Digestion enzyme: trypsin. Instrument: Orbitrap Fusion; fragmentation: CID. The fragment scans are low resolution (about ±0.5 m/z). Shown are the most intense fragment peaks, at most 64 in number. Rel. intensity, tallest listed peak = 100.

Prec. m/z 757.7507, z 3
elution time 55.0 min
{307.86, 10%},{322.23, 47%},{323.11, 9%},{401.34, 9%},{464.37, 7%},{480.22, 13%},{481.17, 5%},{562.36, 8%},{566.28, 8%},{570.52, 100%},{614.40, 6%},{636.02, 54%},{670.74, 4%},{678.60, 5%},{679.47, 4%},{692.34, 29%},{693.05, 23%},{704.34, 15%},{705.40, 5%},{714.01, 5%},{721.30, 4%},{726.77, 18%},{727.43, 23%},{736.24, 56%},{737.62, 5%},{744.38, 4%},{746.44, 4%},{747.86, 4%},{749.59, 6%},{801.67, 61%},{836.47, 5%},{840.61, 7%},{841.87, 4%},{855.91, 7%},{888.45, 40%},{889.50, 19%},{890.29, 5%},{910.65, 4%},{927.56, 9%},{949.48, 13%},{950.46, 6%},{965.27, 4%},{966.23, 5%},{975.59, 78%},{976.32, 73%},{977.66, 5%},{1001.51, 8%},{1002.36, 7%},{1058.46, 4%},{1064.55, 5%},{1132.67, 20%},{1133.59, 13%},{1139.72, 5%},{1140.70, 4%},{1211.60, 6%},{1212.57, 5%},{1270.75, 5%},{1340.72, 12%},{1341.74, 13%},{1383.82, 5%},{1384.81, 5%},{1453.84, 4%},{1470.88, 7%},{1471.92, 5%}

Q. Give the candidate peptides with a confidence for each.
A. (+229.16)-LRDILSPDMISPPLGDFR (almost certain)

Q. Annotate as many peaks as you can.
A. {"b8++": 570.52, "b16++": 975.59, "b11++": 736.24, "b9++": 636.02, "y2": 322.23, "y8": 888.45, "b10++": 692.34, "b4": 727.43, "y10": 1132.67, "b11-H2O++": 726.77, "y6": 704.34, "y10 M+1": 1133.59, "b3++": 307.86, "y7++": 401.34, "b6": 927.56, "y9": 1001.51, "b6++": 464.37, "b11": 1470.88, "y9 M+1": 1002.36, "b5": 840.61, "b3": 614.40, "b9": 1270.75, "b8": 1139.72, "b11 M+1": 1471.92, "y6 M+1": 705.40, "b10": 1383.82, "b10 M+1": 1384.81, "y17++": 965.27, "b8 M+1": 1140.70}